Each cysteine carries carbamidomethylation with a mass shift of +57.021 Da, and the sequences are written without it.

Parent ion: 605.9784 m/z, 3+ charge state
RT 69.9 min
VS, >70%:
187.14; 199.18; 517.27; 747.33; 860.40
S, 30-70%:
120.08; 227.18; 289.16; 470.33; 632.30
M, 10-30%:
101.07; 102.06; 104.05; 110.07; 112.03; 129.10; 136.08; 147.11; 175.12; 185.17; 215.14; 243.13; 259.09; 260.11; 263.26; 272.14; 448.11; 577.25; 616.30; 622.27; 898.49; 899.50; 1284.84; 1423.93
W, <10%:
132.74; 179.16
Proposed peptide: ILEEMQLVIDDVENR
Chance of being right: 0.99
Elemental formula: C77H130N20O28S
Precursor mass error: +2.7 ppm
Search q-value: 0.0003
Source protein: Uncharacterized protein (TPE_0320, S6A2M9)
Position in protein: 179-193
What each peak is:
y1 175.12
y2 289.16
y4 517.27
y5 632.30
y6 747.33
y7 860.40
b2 227.18
b5 616.30
y2-NH3 272.14
a2 199.18
int. LE-CO 215.14
int. LE 243.13
int. EE 259.09
int. MQ 260.11
imm(Q) 101.07
imm(E) 102.06
imm(M) 104.05

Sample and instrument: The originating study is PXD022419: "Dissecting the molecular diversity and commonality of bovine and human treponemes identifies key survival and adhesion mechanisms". Protease for the digest: trypsin. MS/MS acquired on Q Exactive.